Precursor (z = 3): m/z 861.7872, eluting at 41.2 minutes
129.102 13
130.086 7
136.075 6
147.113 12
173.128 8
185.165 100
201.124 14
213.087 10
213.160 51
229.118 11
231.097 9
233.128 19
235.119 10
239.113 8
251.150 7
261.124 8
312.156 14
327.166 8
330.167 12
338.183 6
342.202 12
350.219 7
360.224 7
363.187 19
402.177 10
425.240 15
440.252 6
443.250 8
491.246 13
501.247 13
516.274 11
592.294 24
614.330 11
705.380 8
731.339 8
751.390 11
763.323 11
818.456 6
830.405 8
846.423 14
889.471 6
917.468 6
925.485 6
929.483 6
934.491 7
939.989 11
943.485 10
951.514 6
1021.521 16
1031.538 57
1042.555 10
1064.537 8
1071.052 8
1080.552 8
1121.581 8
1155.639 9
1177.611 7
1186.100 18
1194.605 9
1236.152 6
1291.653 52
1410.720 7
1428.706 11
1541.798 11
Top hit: IVETVYTHVLHPYPTQITQSEK (0.99)
Chemical formula: C118H183N29O36; Calculated monoisotopic mass: 2582.3381 Da; Error: +0.7 ppm; Matched intensity: 85%; Protein: Dolichyl-diphosphooligosaccharide--protein glycosyltransferase subunit 1 (RPN1, P04843); Protein positions: 130-151; Taxon: Homo sapiens; Order taken from the database: I1-V2, T15-Q16, S20-E21
Identified fragments: 129.102 [y1-H2O], 130.086 [y1-NH3], 136.075 [immonium Y], 147.113 [y1], 173.128 [internal TV-CO], 185.165 [a2], 201.124 [internal TV], 213.087 [internal ET-H2O], 213.160 [b2], 229.118 [internal VE], 231.097 [internal ET], 233.128 [internal PY-CO], 235.119 [internal HP], 239.113 [internal TH], 251.150 [internal LH], 261.124 [internal PY], 312.156 [internal VET-H2O], 327.166 [internal PTQ], 330.167 [internal VET], 338.183 [internal THV], 342.202 [b3], 350.219 [internal HVL], 363.187 [y3], 402.177 [internal YTH], 425.240 [b4-H2O], 440.252 [internal PTQI], 443.250 [b4], 491.246 [y4], 501.247 [internal VYTH], 516.274 [y9++], 592.294 [y5], 705.380 [b6], 889.471 [y15++], 925.485 [b8-H2O], 934.491 [y8], 939.989 [b16++], 943.485 [b8], 1021.521 [y17++], 1031.538 [y9], 1042.555 [b9], 1071.052 [y18++], 1121.581 [y19++], 1155.639 [b10], 1186.100 [y20++], 1194.605 [y10], 1291.653 [y11], 1428.706 [y12], 1541.798 [y13]

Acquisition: Biological source: Homo sapiens. Recorded for this sample: clinical group: histologically normal; time: adult; material: monocytes; extract: basic reversed-phase peptide fractionation; method: basic reversed-phase fractionation, LTQ Orbitrap Elite; fraction: 05. Tandem mass spectra were obtained by HCD.